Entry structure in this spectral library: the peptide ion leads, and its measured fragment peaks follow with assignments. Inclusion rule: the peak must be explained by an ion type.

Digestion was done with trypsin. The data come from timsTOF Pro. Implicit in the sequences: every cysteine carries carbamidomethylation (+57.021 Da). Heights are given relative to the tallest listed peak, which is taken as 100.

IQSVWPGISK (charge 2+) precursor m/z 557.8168
242.150 7 b2
311.172 10 b3-18
329.183 5 b3
355.195 6 int PGIS
404.250 6 y4
470.238 13 int SVWP
492.265 9 y9-18^2+
501.302 100 y5
669.367 14 y6-18
687.381 30 y6
750.396 4 b7-18
873.477 25 y8
968.531 4 b9
Probability: 99%

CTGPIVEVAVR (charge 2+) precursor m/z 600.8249
234.093 3 a2
244.074 3 b2-18
262.086 3 b2
301.093 7 b3-18
310.212 2 int PIV
369.211 4 int TGPI
441.771 9 y8^2+
573.335 48 y5
672.405 71 y6
785.484 26 y7
882.538 69 y8
939.562 100 y9
1040.612 7 y10
Probability: 99%